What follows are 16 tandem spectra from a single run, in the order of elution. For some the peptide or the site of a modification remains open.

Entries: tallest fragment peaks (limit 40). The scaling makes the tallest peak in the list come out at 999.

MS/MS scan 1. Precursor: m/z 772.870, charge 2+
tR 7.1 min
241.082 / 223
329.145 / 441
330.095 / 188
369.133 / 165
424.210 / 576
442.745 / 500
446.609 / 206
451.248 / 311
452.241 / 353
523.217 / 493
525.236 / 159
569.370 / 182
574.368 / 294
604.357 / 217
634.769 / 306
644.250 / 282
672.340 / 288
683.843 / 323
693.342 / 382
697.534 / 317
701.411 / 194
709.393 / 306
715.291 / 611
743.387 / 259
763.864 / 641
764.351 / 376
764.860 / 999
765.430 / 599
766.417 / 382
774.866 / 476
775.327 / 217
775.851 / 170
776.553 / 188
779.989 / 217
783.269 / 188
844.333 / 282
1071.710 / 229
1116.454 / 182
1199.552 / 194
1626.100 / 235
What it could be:
* AQEEADAEERRLQ (0.70)
* something else (0.30)
Fragment matches: 701.411 (y5), 451.248 (y7^2+), 329.145 (b3), 644.250 (b6), 715.291 (b7), 844.333 (b8), 1199.552 (y10-NH3), 634.769 (b11-NH3^2+), 763.864 (prec-H2O^2+), 764.351 (prec-NH3^2+)

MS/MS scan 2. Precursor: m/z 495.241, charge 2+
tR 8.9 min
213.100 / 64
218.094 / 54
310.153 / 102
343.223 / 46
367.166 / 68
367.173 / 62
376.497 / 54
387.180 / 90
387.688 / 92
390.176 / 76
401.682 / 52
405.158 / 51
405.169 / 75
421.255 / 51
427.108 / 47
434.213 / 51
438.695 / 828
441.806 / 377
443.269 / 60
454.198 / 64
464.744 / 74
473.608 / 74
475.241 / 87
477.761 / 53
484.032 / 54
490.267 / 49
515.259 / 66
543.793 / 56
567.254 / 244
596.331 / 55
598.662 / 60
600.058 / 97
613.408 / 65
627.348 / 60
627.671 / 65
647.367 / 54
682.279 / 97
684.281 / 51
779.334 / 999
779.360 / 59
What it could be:
* LPPDAEGPHG (0.98)
Fragment matches: 213.100 (y2), 310.153 (y3), 367.173 (y4), 567.254 (y6), 682.279 (y7), 779.334 (y8), 390.176 (y8^2+), 438.695 (y9^2+)

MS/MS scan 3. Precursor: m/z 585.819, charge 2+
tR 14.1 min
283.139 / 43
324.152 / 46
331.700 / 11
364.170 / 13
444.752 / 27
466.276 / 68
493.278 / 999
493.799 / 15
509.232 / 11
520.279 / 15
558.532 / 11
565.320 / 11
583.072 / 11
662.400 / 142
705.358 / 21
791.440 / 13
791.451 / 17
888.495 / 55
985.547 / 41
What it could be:
* NAPPEPVPPPR (0.95)
Fragment matches: 466.276 (y4), 662.400 (y6), 331.700 (y6^2+), 791.440 (y7), 888.495 (y8), 444.752 (y8^2+), 985.547 (y9), 493.278 (y9^2+), 283.139 (b3), 509.232 (b5), 705.358 (b7), 520.279 (y10-NH3^2+)

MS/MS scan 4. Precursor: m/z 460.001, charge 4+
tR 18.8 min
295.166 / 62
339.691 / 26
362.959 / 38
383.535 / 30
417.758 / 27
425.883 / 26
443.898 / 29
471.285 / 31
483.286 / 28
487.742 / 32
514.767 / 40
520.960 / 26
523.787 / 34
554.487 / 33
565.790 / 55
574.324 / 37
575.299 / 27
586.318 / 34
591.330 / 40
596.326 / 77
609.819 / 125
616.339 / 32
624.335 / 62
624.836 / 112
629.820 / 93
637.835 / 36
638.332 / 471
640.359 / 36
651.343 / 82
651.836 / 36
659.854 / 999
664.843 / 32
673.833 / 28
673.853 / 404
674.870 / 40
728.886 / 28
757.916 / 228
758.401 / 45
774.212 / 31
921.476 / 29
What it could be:
* RKGNYSERVGAGAPVYL (0.80)
* something else (0.20)
Fragment matches: 295.166 (y2), 609.819 (b11^2+), 638.332 (b12^2+), 425.883 (b12^3+), 673.853 (b13^2+), 487.742 (b8-NH3^2+), 565.790 (b10-NH3^2+), 629.820 (b12-NH3^2+), 664.843 (b13-H2O^2+)

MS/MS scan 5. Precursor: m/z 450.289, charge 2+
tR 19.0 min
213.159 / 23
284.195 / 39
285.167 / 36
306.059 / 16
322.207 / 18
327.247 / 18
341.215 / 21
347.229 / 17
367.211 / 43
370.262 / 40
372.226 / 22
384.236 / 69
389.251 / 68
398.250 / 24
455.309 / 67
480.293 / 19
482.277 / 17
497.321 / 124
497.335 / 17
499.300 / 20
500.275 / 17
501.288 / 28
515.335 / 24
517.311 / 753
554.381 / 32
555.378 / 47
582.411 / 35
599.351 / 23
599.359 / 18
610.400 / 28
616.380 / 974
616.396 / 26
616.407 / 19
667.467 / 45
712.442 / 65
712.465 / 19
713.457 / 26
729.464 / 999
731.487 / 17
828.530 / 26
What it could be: no confident match

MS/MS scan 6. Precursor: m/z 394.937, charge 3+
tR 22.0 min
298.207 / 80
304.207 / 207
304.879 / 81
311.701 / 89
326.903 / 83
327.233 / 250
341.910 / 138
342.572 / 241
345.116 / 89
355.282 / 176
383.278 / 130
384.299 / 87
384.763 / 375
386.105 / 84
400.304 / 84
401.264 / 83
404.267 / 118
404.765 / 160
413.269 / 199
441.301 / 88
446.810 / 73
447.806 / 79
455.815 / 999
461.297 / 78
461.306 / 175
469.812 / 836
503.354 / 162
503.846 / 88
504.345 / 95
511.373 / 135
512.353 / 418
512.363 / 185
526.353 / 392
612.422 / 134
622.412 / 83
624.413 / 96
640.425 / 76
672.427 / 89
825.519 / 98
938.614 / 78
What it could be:
* RLLKEKGLLL (0.98)
Fragment matches: 672.427 (y6), 383.278 (b3), 511.373 (b4), 640.425 (b5), 384.763 (b6^2+), 825.519 (b7), 413.269 (b7^2+), 938.614 (b8), 469.812 (b8^2+), 526.353 (b9^2+), 622.412 (b5-H2O), 311.701 (b5-H2O^2+), 404.267 (b7-H2O^2+), 461.297 (b8-NH3^2+), 355.282 (a3), 612.422 (a5)

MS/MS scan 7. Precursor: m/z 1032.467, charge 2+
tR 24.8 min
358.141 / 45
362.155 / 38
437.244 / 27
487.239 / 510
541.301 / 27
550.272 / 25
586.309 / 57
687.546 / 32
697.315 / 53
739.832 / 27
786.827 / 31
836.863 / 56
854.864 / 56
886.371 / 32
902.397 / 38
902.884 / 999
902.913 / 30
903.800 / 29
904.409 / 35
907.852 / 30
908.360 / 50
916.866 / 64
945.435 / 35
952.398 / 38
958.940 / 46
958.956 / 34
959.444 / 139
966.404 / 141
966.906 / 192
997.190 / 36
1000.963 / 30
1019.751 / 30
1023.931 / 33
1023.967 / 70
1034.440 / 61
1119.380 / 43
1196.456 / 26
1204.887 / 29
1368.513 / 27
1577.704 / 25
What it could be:
* LPSDEEGENYSKEVPEIE (0.80)
* something else (0.20)
Fragment matches: 487.239 (y4), 586.309 (y5), 697.315 (y12^2+), 1577.704 (b14), 902.397 (b16^2+), 958.940 (b17^2+), 966.906 (y17-H2O^2+), 1023.967 (prec-NH3^2+)

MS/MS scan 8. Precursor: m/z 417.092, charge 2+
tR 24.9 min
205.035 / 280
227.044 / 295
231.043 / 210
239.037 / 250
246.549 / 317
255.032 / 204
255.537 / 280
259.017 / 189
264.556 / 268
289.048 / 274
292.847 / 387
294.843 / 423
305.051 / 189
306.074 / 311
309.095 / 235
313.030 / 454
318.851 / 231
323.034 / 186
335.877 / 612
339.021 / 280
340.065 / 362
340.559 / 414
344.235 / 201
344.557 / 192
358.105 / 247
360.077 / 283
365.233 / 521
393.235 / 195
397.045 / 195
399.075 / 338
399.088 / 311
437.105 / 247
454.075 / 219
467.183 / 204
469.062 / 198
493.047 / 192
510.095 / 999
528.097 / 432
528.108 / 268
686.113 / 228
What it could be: no reliable match

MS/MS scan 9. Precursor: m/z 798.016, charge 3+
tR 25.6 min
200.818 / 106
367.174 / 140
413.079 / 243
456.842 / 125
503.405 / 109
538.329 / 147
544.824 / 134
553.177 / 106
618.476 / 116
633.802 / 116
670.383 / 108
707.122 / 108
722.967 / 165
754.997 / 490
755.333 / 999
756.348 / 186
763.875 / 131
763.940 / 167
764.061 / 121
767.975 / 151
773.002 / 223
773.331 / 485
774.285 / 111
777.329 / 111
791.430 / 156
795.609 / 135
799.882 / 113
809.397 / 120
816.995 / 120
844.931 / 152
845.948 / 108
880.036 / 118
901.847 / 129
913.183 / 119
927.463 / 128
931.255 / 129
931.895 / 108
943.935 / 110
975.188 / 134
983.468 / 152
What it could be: no confident match

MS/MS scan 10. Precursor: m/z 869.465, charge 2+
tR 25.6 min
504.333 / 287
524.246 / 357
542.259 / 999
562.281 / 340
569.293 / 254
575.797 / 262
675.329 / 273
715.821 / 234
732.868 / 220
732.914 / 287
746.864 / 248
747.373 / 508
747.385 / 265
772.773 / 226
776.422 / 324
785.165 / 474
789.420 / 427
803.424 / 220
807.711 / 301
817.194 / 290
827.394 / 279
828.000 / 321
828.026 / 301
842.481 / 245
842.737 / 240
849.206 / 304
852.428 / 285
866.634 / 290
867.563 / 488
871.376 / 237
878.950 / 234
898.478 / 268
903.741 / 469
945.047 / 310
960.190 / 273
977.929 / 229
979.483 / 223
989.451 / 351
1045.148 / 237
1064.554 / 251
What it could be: none found

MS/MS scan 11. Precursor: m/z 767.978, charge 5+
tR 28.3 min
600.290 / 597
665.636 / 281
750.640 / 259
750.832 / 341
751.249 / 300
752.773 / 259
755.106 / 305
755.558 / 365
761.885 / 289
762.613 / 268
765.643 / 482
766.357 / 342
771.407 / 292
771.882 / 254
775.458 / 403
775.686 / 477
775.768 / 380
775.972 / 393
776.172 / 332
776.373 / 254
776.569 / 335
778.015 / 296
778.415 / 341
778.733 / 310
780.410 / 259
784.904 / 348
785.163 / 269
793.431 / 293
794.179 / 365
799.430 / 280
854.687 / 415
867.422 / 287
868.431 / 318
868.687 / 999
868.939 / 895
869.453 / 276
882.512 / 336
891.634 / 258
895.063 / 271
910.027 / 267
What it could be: no peptide assigned

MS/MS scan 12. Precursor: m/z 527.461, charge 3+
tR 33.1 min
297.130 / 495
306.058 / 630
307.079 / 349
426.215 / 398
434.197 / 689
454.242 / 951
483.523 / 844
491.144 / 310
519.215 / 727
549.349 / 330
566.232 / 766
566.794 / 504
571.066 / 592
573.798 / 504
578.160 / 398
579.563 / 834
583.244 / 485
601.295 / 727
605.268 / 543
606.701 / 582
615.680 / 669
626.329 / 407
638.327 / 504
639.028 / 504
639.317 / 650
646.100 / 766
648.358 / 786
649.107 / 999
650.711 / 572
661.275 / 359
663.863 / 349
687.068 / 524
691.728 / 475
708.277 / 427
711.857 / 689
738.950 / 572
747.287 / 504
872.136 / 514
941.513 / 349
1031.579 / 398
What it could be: not identified

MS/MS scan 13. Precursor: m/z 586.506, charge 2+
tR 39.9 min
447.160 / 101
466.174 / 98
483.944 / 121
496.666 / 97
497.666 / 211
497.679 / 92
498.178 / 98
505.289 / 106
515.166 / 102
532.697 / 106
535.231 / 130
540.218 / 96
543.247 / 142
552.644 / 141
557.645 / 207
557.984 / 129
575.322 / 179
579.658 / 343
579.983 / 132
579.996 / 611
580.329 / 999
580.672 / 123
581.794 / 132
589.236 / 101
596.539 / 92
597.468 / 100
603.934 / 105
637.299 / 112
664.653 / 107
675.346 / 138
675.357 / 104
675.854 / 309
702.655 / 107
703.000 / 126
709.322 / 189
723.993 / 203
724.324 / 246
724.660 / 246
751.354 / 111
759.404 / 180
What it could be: unassigned

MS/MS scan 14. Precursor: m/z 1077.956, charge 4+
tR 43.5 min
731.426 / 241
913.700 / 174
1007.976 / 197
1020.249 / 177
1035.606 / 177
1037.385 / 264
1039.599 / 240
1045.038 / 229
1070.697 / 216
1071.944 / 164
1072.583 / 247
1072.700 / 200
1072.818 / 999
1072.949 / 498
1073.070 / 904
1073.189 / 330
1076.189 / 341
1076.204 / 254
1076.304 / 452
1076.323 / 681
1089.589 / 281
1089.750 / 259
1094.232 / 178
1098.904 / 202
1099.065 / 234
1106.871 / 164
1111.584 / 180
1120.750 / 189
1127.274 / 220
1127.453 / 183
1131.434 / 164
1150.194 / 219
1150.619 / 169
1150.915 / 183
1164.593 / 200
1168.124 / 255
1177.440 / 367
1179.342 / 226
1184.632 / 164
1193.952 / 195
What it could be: unassigned

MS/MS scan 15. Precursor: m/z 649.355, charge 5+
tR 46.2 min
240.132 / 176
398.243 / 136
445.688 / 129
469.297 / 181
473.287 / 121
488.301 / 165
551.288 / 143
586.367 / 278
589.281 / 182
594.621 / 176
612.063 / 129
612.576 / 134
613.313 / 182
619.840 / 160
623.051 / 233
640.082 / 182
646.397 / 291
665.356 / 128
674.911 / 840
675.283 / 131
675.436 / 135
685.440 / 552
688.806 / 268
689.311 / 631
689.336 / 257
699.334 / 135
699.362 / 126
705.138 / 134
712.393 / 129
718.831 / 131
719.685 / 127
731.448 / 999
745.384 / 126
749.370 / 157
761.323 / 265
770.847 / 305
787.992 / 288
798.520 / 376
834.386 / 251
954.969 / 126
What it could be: not identified

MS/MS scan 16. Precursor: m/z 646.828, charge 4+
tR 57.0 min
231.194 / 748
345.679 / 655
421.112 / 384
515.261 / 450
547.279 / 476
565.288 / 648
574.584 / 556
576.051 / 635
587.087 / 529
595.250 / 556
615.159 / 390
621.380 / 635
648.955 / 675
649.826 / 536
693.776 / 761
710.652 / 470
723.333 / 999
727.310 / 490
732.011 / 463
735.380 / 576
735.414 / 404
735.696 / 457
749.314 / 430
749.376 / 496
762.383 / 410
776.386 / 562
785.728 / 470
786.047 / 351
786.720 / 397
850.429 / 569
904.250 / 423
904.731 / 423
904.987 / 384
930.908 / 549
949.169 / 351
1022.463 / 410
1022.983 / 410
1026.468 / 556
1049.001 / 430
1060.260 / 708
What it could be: unassigned

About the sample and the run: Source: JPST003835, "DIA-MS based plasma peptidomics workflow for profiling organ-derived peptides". Organism of origin: Mus musculus. Sample conditions: material: cerebellum; extract: endogenous peptide extract. Protease: none. Mass spectrometer: timsTOF HT.